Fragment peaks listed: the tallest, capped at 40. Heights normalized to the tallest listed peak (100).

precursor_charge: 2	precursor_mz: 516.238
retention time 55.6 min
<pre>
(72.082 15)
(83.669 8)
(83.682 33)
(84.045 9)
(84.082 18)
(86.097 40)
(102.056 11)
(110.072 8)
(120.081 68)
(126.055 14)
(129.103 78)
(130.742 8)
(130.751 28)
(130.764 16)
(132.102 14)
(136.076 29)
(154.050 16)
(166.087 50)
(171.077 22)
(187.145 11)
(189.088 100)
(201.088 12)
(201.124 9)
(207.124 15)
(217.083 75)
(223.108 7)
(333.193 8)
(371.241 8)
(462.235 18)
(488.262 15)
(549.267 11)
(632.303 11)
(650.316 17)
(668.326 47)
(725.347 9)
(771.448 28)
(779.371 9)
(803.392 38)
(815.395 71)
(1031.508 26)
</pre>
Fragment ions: imm. E-H2O = 84.045; imm. K-NH3 = 84.082; imm. E = 102.056; imm. F = 120.081; y1 = 166.087; a2 = 189.088; b2 = 217.083; internal FEGK = 462.235; y6-H2O = 650.316; y6 = 668.326; y7 = 815.395
Top hit: TDFEGKTSF
Match probability: 50%
Runners-up: SEFGKESTF, probability 40%
Measured neutral mass: 1030.461 Da

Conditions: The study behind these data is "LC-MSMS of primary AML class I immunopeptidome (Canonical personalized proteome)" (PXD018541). The specimen is from Homo sapiens. Prep note: protease digestion skipped. Source instrument: Q Exactive HF.